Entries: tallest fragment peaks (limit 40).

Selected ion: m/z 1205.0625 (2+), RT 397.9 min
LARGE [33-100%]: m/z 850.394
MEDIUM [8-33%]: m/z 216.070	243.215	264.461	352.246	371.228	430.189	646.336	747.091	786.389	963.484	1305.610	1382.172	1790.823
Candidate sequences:
* SMEGTLEDQLDNLLGM[Oxidation]EQEIK, very likely
PTMs: oxidation on M16 | Chemical formula: C99H165N25O40S2 | Calculated monoisotopic mass: 2408.1087 Da | Precursor mass error: +0.7 ppm | Intensity explained: 69% | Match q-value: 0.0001 | Residues whose order the peaks leave open: S1-L6, E7-L10, D11-L13, G15-M16, E17-K21
Assigned peaks: y7 850.394; y15 1790.823; y11 1305.610; y8 963.484; y3-H2O 371.228; y7-CH4SO 786.389; y5 646.336

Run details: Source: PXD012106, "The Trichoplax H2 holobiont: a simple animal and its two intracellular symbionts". Sample organism: Trichoplax sp. H2. Protease: trypsin. The peptide ions were fragmented by HCD; the mass spectrometer was Q Exactive.